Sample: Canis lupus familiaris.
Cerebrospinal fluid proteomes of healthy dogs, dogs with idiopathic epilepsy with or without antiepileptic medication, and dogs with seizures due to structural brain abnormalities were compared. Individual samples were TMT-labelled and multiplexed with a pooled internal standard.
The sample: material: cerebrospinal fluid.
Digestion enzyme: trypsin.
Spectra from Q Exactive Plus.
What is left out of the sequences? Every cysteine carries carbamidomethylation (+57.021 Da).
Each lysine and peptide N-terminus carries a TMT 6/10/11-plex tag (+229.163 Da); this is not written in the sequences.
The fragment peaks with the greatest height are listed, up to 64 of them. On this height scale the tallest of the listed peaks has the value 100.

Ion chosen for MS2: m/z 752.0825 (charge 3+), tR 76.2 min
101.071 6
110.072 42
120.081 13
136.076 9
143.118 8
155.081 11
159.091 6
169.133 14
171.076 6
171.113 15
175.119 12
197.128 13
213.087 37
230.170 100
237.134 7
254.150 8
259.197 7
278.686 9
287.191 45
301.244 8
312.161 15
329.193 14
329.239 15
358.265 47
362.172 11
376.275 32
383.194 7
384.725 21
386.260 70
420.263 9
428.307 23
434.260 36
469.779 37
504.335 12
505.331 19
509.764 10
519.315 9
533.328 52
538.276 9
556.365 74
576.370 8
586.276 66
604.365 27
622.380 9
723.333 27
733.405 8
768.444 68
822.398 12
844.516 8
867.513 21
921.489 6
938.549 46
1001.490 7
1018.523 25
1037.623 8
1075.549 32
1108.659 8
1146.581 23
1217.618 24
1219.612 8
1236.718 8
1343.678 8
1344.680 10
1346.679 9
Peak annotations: 101.071 is imm(Q) | 110.072 is imm(H) | 143.118 is VA-CO internal | 155.081 is GP internal | 169.133 is PV-CO internal | 171.113 is VA internal | 175.119 is y1+ | 197.128 is PV internal | 213.087 is PD internal | 230.170 is tag ion | 237.134 is VH internal | 254.150 is GPV internal | 301.244 is a1+ | 329.193 is y3+ | 329.239 is b1+ | 362.172 is y6++ | 383.194 is PDVA internal | 428.307 is b2+ | 509.764 is y9++ | 538.276 is y10++ | 556.365 is b3+ | 586.276 is y5+ | 723.333 is y6+ | 768.444 is b5+ | 822.398 is y7+ | 867.513 is b6+ | 938.549 is b7+ | 1001.490 is y9-NH3+ | 1018.523 is y9+ | 1037.623 is b8+ | 1075.549 is y10+ | 1108.659 is b9+ | 1146.581 is y11+ | 1217.618 is y12+ | 1236.718 is b11+
First choice: VVQPDVAVAAGPVVHPCPGR 0.99
Chemical formula: C97[13C]4H165N28[15N]O27S
Theoretical neutral mass: 2253.2255 Da
Error: +0.1 ppm
Share of listed intensity explained: 59%
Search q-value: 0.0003
Taxon: Canis lupus